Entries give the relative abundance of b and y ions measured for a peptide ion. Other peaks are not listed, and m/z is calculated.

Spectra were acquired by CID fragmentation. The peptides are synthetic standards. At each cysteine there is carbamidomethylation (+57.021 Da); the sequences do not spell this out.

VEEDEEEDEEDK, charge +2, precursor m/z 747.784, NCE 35
229.118	230 "b2"
262.140	50 "y2"
358.161	80 "b3"
391.182	90 "y3"
447.172	40 "y7 2+"
473.188	100 "b4"
520.225	180 "y4"
569.207	20 "y9 2+"
602.230	150 "b5"
633.728	180 "y10 2+"
635.252	350 "y5"
698.250	190 "y11 2+"
731.273	180 "b6"
764.294	380 "y6"
860.316	160 "b7"
893.337	490 "y7"
975.343	150 "b8"
1022.380	230 "y8"
1104.385	90 "b9"
1137.407	519 "y9"
1233.428	90 "b10"
1266.449	999 "y10"
1348.455	80 "b11"
1395.492	60 "y11"

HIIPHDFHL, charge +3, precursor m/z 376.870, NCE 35
132.102	236 "y1"
251.150	264 "b2"
269.161	125 "y2"
299.677	333 "b5 2+"
334.661	139 "y5 2+"
357.190	569 "b6 2+"
364.234	250 "b3"
383.188	333 "y6 2+"
416.229	264 "y3"
430.724	208 "b7 2+"
439.730	139 "y7 2+"
461.287	166 "b4"
496.272	69 "y8 2+"
499.254	999 "b8 2+"
531.256	513 "y4"
598.346	14 "b5"
668.315	83 "y5"
713.373	69 "b6"
765.368	111 "y6"
860.441	125 "b7"

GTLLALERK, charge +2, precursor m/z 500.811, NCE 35
272.160	160 "b3"
273.174	20 "y4 2+"
303.214	370 "y2"
308.692	20 "y5 2+"
365.235	220 "y6 2+"
385.245	100 "b4"
421.777	450 "y7 2+"
427.758	20 "b8 2+"
432.257	210 "y3"
456.282	80 "b5"
472.300	50 "y8 2+"
545.341	480 "y4"
569.366	30 "b6"
616.378	999 "y5"
698.408	90 "b7"
729.462	370 "y6"
842.546	50 "y7"
854.509	150 "b8"

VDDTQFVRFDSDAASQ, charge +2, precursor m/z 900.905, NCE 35
305.146	80 "y3"
330.130	10 "b3"
376.183	60 "y4"
431.177	30 "b4"
491.210	50 "y5"
559.236	60 "b5"
578.242	140 "y6"
621.791	40 "y11 2+"
685.820	10 "y12 2+"
693.269	60 "y7"
706.304	130 "b6"
713.318	30 "b12 2+"
736.344	60 "y13 2+"
748.836	130 "b13 2+"
784.355	390 "b14 2+"
793.858	60 "y14 2+"
805.373	320 "b7"
827.871	629 "b15 2+"
840.337	220 "y8"
851.371	20 "y15 2+"
961.474	350 "b8"
996.438	729 "y9"
1095.506	180 "y10"
1108.542	230 "b9"
1223.569	470 "b10"
1242.575	240 "y11"
1310.601	180 "b11"
1370.634	30 "y12"
1425.628	320 "b12"
1496.665	549 "b13"
1567.702	999 "b14"
1654.734	260 "b15"

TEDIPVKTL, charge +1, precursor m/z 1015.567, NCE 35
346.124	60 "b3"
361.245	130 "y3"
459.209	50 "b4"
460.313	10 "y4"
556.261	50 "b5"
557.366	999 "y5"
655.330	110 "b6"
670.450	529 "y6"
783.425	70 "b7"
785.477	150 "y7"
884.472	579 "b8"

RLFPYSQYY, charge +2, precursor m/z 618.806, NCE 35
182.081	50 "y1"
270.192	30 "b2"
345.145	220 "y2"
417.261	430 "b3"
446.737	40 "b7 2+"
473.203	30 "y3"
514.314	150 "b4"
528.269	999 "b8 2+"
560.235	60 "y4"
677.377	130 "b5"
764.409	70 "b6"
820.351	370 "y6"
892.468	430 "b7"
967.420	30 "y7"
1055.531	300 "b8"